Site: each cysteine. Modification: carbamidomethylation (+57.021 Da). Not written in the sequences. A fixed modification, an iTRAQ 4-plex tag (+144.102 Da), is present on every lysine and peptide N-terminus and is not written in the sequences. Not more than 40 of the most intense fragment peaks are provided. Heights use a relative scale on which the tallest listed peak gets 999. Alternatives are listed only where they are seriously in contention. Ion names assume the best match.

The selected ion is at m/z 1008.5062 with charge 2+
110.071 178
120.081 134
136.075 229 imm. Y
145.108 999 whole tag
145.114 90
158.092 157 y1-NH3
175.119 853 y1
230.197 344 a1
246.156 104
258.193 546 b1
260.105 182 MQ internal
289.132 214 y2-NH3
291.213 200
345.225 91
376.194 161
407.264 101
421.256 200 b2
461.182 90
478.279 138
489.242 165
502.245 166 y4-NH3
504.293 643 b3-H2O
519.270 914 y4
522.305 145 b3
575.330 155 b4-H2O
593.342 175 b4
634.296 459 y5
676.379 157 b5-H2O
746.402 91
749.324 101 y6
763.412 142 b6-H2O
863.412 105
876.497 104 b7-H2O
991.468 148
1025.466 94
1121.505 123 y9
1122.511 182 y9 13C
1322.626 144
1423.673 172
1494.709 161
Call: LYTATSLMQIDDNVMR with an M+1 precursor (70%); or LYTATSLMQ[Deamidated]IDDNVMR (20%)
The extra dalton could be deamidation or an isotope peak.
Organism: Mus musculus

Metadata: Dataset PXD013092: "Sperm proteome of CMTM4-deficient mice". The sample is from Mus musculus. Sample conditions: material: sperm; itraq mix: Cmtm4 knockout and wild type. Protein cleavage by trypsin. Note that the instrument was Q Exactive.